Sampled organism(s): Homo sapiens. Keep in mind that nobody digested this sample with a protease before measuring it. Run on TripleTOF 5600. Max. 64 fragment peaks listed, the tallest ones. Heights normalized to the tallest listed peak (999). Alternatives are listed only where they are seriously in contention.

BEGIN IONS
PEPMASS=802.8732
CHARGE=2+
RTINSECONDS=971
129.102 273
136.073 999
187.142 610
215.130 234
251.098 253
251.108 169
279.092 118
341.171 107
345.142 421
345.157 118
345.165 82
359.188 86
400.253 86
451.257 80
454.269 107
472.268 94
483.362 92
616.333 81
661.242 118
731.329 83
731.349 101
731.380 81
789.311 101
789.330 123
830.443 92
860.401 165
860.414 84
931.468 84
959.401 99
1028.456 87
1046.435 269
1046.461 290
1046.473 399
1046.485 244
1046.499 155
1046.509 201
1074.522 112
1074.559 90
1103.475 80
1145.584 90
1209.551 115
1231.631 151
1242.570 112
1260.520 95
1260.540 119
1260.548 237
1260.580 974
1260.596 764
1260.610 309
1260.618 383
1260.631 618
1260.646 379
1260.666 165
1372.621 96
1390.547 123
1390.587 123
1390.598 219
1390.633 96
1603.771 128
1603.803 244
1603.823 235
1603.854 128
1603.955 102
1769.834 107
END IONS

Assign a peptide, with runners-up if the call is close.
TISGLKTEDEADYY
Match confidence: confident
Alternatives: none

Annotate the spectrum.
immonium Y (136.073), a2 (187.142), b2 (215.130), b4-H2O (341.171), y2 (345.142), b4 (359.188), int GLKT (400.253), b5-H2O (454.269), b5 (472.268), b8 (830.443), b10 (1074.522), b11 (1145.584), b12-H2O (1242.570), b12 (1260.596), y12-H2O (1372.621), y12 (1390.598)

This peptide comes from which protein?
Immunoglobulin lambda variable 6-57 (IGLV6-57, P01721), residues 96 to 109.

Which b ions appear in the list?
b2, b4, b5, b8, b10, b11 and b12.